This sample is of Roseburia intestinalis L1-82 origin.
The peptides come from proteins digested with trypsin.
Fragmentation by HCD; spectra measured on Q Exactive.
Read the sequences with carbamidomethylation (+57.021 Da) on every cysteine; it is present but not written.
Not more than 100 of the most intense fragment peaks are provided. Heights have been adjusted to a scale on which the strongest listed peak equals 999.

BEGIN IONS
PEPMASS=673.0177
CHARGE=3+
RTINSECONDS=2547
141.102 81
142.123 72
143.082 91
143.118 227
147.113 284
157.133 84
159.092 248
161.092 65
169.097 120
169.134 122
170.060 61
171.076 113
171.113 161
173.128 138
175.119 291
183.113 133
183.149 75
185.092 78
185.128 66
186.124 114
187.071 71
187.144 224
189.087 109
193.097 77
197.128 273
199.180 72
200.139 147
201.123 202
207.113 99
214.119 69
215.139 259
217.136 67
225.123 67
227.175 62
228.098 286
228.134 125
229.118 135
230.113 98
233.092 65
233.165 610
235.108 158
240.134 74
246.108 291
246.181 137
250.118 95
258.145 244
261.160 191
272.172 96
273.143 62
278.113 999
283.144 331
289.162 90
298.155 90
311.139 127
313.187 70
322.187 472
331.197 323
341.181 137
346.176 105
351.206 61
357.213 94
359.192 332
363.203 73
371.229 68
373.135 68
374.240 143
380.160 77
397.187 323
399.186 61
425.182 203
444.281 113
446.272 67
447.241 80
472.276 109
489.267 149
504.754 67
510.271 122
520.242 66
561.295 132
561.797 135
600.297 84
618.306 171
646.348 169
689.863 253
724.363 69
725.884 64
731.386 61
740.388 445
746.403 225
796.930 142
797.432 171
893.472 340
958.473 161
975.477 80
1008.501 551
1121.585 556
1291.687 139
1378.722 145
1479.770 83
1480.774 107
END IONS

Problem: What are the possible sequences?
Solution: {"GGYFITSGIIDFKEDQVK": "very high, 99%"}

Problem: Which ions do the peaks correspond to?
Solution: y(1) (147.11); TSG-H2O internal (228.10); SGI-H2O internal (240.13); TSG internal (246.11); y(2) (246.18); a(3) (250.12); SGI internal (258.15); b(3) (278.11); y(3)-NH3 (357.21); ITSG internal (359.19); SGII internal (371.23); EDQ internal (373.14); y(3) (374.24); a(4) (397.19); b(4) (425.18); y(7)++ (447.24); y(4) (489.27); y(8)++ (504.75); DFKE internal (520.24); y(9)++ (561.30); y(9)++ isotope (561.80); y(5)-H2O (600.30); y(5) (618.31); y(11)++ (646.35); y(12)++ (689.86); y(13)-H2O++ (731.39); y(13)++ (740.39); y(6) (746.40); y(14)++ (796.93); y(14)++ isotope (797.43); y(7) (893.47); y(8) (1008.50); y(9) (1121.59); y(11) (1291.69); y(12) (1378.72); y(13) (1479.77); y(13) isotope (1480.77)

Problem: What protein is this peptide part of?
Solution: Ribosomal protein L11 methyltransferase (prmA, C7GD50), residues 283 to 300.